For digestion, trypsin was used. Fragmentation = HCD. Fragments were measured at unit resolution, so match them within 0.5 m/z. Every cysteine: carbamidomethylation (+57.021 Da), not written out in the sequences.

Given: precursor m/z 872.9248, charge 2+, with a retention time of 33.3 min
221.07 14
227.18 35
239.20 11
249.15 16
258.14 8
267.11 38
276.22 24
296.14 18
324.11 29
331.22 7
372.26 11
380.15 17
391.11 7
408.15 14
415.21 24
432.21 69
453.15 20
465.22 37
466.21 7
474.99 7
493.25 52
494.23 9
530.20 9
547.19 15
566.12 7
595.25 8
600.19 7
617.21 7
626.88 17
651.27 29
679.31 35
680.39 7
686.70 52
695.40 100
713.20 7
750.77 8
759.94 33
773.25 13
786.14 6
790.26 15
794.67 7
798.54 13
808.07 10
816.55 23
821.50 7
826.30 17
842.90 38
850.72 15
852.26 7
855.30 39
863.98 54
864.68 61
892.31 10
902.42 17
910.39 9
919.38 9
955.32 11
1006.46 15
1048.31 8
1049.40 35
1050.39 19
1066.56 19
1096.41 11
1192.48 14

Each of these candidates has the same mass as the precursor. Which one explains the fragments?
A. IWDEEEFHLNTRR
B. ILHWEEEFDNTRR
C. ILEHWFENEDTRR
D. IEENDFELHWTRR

Candidate C: ILEHWFENEDTRR. Per candidate, the matched b and y ions number 6 for A, 10 for B, 17 for C and 5 for D.

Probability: 0.99
Explained peaks: 331.22 = y2, 432.21 = y3, 547.19 = y4, 790.26 = y6, 919.38 = y7, 1066.56 = y8, 626.88 = y9^2, 695.40 = y10^2, 759.94 = y11^2, 816.55 = y12^2, 227.18 = b2, 493.25 = b4, 679.31 = b5, 826.30 = b6, 955.32 = b7, 415.21 = y3-NH3, 530.20 = y4-NH3, 902.42 = y7-NH3, 1049.40 = y8-NH3, 465.22 = a4, 651.27 = a5, 863.98 = parent-H2O^2, 494.23 = b4 M+1, 680.39 = b5 M+1, 1050.39 = y8-NH3 M+1